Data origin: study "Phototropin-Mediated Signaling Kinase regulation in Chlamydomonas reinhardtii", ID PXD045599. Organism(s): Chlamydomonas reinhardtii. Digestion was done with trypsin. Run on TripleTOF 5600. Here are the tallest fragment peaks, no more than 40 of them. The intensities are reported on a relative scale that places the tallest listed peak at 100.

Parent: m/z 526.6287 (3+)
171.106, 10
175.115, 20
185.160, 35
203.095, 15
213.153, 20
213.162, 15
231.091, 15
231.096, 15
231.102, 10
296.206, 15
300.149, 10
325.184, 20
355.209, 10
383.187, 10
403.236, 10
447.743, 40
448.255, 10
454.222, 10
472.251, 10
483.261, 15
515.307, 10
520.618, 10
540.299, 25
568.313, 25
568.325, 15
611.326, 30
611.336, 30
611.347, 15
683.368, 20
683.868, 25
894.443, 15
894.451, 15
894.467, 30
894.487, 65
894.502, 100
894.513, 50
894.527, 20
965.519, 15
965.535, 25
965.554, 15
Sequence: VLTEGLAPSVAHLDR
Certainty: 99%
Could also be: none close
Mods: none
Error: +4.4 ppm
Bonds covered: 7 of 14
Taxon: Chlamydomonas reinhardtii
Marked peaks: b2 (213.162); y3 (403.236); y8^2+ (447.743); y9^2+ (483.261); parent-H2O^3+ (520.618); y4 (540.299); y11^2+ (568.313); y5 (611.326); y13^2+ (683.368); y13^2+ iso1 (683.868); y8 (894.487); y9 (965.519)